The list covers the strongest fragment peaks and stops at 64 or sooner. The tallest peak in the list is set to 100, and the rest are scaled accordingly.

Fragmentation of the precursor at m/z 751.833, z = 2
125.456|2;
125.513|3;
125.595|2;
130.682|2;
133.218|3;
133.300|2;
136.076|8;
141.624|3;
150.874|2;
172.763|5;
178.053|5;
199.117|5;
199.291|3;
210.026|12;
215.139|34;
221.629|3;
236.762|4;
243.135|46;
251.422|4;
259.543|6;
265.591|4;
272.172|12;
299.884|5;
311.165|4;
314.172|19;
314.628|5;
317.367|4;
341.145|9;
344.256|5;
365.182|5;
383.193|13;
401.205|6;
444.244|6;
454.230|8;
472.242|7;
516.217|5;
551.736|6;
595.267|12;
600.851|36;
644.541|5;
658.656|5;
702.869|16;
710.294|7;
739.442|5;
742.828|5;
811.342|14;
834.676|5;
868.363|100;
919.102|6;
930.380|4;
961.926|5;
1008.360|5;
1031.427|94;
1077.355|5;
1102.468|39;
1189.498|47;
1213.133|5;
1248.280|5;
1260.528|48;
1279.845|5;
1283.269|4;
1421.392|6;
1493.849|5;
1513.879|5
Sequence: LEASAYGTDC[+57.0215]YPR, 99%
Modifications: carbamidomethylation on C10 | Elemental formula: C64H95N17O23S | Calculated monoisotopic mass: 1501.6507 Da | Matched intensity: 69% | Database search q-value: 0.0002 | Protein: Homocysteine biosynthesis enzyme sulfur-incorporation domain-containing protein (cbdbA872, A0A916KMF6) | Location: 131-143 | Species: Dehalococcoides mccartyi | Observed mass: 1501.651 Da
Labelled peaks: 136.08 -> immonium Y; 215.14 -> a2; 243.14 -> b2; 272.17 -> y2; 314.17 -> b3; 383.19 -> b4-18; 401.21 -> b4; 444.24 -> a5; 454.23 -> b5-18; 472.24 -> b5; 516.22 -> y8(2+); 551.74 -> y9(2+); 595.27 -> y4; 710.29 -> y5; 742.83 -> prec-18(2+); 811.34 -> y6; 868.36 -> y7; 1031.43 -> y8; 1102.47 -> y9; 1189.50 -> y10; 1260.53 -> y11

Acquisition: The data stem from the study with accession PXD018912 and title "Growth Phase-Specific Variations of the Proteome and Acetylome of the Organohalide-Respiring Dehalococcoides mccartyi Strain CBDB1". The sample under study is from Dehalococcoides mccartyi CBDB1. Proteins were proteolysed with trypsin.